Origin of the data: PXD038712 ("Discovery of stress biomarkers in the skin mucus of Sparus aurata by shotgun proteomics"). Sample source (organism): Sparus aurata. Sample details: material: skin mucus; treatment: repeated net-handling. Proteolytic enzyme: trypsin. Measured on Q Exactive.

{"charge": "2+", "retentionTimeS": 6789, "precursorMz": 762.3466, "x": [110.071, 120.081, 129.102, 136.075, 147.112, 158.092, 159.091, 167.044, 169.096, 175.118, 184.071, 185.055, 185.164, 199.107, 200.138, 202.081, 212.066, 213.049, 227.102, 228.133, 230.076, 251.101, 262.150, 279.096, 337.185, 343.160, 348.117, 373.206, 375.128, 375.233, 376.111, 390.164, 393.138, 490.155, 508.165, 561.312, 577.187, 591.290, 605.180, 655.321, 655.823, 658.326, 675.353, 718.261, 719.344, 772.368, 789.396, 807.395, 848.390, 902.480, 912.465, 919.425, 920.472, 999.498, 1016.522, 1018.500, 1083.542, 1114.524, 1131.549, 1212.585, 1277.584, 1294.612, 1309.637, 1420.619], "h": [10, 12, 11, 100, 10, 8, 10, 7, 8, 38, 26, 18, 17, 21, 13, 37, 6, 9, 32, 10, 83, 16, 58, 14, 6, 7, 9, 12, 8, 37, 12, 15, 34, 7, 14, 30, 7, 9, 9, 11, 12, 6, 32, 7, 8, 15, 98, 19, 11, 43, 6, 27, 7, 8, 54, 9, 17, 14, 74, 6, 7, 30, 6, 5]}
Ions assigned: 175.118 = y1 +R, 262.150 = y2 +S, 375.233 = y3 +L, 561.312 = y4 +W, 675.353 = y5 +N, 789.396 = y6 +N, 902.480 = y7 +L, 1016.522 = y8 +N, 1131.549 = y9 +D, 1294.612 = y10 +Y, 230.076 = b2 +ND, 393.138 = b3 +Y, 508.165 = b4 +D, 158.092 = y1-NH3, 658.326 = y5-NH3, 772.368 = y6-NH3, 999.498 = y8-NH3, 1114.524 = y9-NH3, 1277.584 = y10-NH3, 212.066 = b2-H2O, 213.049 = b2-NH3, 375.128 = b3-H2O, 376.111 = b3-NH3, 490.155 = b4-H2O, 605.180 = b5-NH3, 718.261 = b6-NH3, 202.081 = a2, 200.138 = int(NL-CO), 228.133 = int(NL), 251.101 = int(DY-CO), 279.096 = int(DY), 343.160 = int(DNL), 136.075 = Y immonium, 159.091 = W immonium
Ranked matches:
* NDYDNLNNWLSR - 99%
Modifications: none
Elemental formula: C65H94N20O23
Calculated mass: 1522.6801 Da
Bond coverage: 10 of 11
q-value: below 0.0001
Organism: Sparus aurata
Measured neutral mass: 1522.679 Da
Order not fixed by the main ion series: N1-D2